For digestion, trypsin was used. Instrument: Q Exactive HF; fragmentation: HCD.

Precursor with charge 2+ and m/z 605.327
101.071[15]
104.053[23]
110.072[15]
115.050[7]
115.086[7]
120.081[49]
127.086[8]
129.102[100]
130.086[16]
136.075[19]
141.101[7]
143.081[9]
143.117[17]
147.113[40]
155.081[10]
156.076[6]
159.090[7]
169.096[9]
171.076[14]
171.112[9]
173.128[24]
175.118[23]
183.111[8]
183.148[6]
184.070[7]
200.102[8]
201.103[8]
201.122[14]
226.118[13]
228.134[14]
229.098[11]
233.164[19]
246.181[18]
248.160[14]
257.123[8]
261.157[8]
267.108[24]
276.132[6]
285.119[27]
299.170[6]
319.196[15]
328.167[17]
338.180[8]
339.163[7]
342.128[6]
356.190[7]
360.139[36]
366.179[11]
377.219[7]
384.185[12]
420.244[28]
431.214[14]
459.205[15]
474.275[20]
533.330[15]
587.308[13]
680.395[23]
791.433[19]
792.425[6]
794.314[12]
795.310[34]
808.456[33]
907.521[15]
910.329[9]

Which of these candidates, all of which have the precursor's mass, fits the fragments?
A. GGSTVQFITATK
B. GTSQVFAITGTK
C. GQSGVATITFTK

A.

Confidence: confident, 99%
Identified fragments: 101.071 imm. Q, 115.050 b2, 120.081 imm. F, 129.102 y1-H2O, 130.086 y1-NH3, 147.113 y1, 184.070 b3-H2O, 248.160 y2, 285.119 b4-H2O, 319.196 y3, 384.185 b5-H2O, 420.244 y4, 533.330 y5, 680.395 y6, 791.433 y7-NH3, 808.456 y7, 907.521 y8